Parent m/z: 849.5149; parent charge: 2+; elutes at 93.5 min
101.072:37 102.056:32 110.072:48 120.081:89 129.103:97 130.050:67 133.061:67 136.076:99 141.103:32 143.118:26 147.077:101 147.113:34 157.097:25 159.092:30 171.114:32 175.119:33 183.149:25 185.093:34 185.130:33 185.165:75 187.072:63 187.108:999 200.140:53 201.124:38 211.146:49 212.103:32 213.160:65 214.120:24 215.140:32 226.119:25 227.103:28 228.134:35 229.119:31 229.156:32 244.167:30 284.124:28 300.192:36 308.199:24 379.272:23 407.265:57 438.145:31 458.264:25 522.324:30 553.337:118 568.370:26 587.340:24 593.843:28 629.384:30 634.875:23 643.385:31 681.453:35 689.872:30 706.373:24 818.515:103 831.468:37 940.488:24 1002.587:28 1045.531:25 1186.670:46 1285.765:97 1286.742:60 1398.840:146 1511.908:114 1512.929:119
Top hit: LVELLLHPSPSVLIPA
Confidence: confident
Could also be: none found
Modified residues: none
Precursor mass error: +1.5 ppm
Bonds covered: 9 of 15
Protein match: Importin subunit alpha (AXG93_154s1720, A0A176VIB3)
Protein positions: 289-304
Peptide ends: one end was not made by the enzyme
Stretches of unproven order: L1-V2, E3-L5, P8-S9, P10-S11, P15-A16
Ions assigned: 102.056 E immonium | 110.072 H immonium | 157.097 internal-PS-28 | 183.149 internal-IP-28 | 185.093 internal-PS | 185.165 a2 | 187.108 y2 | 201.124 internal-VE-28 | 211.146 internal-IP | 213.160 b2 | 229.119 internal-VE | 300.192 y3 | 568.370 b5 | 593.843 b11^2 | 643.385 b12^2 | 681.453 b6 | 818.515 b7 | 1002.587 b9 | 1186.670 b11 | 1285.765 b12 | 1398.840 b13 | 1511.908 b14

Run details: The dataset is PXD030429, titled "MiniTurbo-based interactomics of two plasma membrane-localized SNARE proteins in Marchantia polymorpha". The sample under study is from Marchantia polymorpha. Enzyme used for proteolysis: trypsin. Instrument and fragmentation method: Q Exactive, HCD.